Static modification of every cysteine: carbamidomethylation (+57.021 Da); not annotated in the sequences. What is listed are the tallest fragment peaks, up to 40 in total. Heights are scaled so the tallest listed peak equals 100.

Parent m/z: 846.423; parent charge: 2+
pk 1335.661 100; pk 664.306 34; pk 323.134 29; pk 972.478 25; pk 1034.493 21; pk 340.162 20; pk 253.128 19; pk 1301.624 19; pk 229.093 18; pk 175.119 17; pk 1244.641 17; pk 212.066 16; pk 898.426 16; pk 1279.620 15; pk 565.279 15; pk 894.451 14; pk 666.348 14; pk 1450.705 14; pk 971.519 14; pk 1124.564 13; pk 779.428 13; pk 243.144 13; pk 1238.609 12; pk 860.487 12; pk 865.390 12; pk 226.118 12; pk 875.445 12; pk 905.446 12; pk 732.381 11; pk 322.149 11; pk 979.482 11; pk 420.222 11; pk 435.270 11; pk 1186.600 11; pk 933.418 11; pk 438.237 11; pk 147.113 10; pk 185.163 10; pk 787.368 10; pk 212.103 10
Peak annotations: y1 147.113 | y3 438.237 | y5 666.348 | y6 779.428 | y7 894.451 | y9 1124.564 | y10 1238.609 | y11 1335.661 | y12++ 732.381 | b2 229.093 | y3-H2O 420.222 | b2-NH3 212.066 | b3-NH3 340.162
First choice: NNKPNMVDLLDQYK, probability 99%
Elemental formula: C73H118N20O24S
Calculated mass: 1690.8349 Da
Matched intensity: 39%
Bond coverage: 9 of 13
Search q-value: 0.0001
Source protein: Receptor-type tyrosine-protein phosphatase mu (PTPRM, P28827)
Protein positions: 1426-1439
Measured neutral mass: 1690.831 Da
Order not fixed by the main ion series: M6-V7, L10-D11, Q12-Y13

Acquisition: The material is from Homo sapiens. The sample: material: retinal pigment epithelium, organelle-enriched fraction; clinical group: early AMD (Minnesota Grading System stage 2). Digestion enzyme: trypsin. Acquisition instrument: Orbitrap Fusion Lumos.